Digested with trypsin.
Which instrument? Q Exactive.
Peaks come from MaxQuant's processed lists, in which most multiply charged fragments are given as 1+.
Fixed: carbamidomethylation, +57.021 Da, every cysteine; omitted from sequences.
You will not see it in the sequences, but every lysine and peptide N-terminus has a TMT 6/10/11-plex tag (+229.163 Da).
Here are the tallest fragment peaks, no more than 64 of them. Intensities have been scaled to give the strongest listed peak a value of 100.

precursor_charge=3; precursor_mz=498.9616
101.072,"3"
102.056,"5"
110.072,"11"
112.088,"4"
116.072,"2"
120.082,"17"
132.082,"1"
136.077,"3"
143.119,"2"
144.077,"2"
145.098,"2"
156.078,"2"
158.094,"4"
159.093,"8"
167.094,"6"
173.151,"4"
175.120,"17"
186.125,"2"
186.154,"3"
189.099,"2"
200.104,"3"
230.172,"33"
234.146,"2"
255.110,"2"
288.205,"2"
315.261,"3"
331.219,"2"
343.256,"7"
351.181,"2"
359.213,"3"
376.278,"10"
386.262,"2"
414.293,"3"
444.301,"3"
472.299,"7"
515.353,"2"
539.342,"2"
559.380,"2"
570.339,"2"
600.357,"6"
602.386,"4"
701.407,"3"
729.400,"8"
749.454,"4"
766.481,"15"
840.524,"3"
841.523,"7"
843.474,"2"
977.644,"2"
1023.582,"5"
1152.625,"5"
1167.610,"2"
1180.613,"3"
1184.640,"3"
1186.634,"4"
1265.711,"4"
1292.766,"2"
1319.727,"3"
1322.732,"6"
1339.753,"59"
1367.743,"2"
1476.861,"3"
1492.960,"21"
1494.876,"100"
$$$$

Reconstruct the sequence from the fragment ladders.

The precursor ion (m/z 498.9616, charge 3+) has a neutral mass of 1493.863 Da.

y-ion series, C-terminus onward, starting at 19.018 (water plus a proton):
y1 175.120: +156.102 = R
y 766.481: +591.361 = a gap, not read here
y 1023.582: +257.101 = a gap that fits A + W, or C(+57.02) + P, or E + Q (order open)
y 1152.625: +129.043 = E
Last y ion to whole peptide (MH+): 342.25 = L/I with the terminal +229.16

Beginning at a proton (1.007), read the b ions from the N-terminus:
b1 343.256: +342.249 = L/I with the terminal +229.16
b2 472.299: +129.043 = E
b3 600.357: +128.058 = Q
b4 729.400: +129.043 = E

Together the steps give LEQE{591.361}R, with each open stretch written as its mass. L is written for L/I.

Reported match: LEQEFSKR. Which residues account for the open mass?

FSK(tmt) accounts for the 591.361 gap (calc. 591.358).
Whole peptide: calculated 1493.861 Da, measured 1493.863.

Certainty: confident, 99%
Matched peaks:
immonium Q 101.07
immonium E 102.06
immonium R-NH3 112.09
immonium F 120.08
y1-NH3 158.09
y1 175.12
intact tag 230.17
a1 315.26
b1 343.26
a2 444.30
b2 472.30
y2-NH3 515.35
b3 600.36
y3-NH3 602.39
a4 701.41
b4 729.40
y4-NH3 749.45
y4 766.48
y6 1023.58
y7 1152.63
prec 1494.88